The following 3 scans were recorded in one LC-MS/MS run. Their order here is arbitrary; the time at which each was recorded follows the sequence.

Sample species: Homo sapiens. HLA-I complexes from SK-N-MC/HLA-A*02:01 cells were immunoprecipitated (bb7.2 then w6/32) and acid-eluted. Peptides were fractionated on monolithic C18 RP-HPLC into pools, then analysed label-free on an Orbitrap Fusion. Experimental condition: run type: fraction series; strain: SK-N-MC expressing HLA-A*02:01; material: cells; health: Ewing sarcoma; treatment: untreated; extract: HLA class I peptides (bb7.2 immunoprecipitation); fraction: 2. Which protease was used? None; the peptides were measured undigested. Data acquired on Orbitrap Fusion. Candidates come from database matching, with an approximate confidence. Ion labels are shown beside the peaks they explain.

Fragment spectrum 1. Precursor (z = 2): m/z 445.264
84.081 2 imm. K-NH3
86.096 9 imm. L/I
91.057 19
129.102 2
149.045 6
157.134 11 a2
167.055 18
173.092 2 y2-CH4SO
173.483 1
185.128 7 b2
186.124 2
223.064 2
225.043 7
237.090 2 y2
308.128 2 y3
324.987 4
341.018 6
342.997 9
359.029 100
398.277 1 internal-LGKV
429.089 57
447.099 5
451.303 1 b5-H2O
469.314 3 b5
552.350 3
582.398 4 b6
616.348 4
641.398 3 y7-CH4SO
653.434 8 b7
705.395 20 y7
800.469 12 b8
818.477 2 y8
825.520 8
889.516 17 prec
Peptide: ALGKVLAM(ox)A
Est. probability: 99%
Elution time: 45.5 minutes

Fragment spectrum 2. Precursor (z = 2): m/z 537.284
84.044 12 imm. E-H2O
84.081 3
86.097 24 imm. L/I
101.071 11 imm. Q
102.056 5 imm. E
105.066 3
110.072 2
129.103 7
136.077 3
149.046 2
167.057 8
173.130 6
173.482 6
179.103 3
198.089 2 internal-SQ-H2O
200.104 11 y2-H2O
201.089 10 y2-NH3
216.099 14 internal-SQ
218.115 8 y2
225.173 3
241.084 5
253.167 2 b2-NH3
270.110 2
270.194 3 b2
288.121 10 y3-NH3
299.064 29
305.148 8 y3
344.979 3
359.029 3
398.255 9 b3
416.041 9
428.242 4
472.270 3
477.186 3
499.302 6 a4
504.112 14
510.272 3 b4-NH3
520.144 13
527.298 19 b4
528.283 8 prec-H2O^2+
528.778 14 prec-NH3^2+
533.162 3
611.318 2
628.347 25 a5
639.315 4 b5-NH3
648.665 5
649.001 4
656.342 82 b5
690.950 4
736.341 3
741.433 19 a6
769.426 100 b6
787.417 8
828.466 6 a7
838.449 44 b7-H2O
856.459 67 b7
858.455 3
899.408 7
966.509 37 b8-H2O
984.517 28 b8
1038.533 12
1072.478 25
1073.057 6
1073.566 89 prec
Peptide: RLQEELSQA
Est. probability: 99%
Elution time: 37.0 minutes

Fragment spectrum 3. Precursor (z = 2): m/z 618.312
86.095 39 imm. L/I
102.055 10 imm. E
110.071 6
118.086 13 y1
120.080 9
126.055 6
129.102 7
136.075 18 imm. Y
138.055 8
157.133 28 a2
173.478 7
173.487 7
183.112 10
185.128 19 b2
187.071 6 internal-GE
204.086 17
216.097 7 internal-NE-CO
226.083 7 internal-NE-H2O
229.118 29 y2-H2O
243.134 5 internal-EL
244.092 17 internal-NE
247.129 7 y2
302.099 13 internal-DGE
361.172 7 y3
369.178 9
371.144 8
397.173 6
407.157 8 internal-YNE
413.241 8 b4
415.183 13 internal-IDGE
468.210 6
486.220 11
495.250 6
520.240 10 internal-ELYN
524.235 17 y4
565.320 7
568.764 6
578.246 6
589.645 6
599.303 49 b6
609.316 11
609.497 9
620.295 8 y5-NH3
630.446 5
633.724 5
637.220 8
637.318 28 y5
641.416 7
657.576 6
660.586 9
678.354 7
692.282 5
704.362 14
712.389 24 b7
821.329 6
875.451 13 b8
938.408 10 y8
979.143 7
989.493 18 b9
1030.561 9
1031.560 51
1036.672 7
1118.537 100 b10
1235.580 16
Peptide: AIIDGELYNEV
Est. probability: 99%
Elution time: 83.3 minutes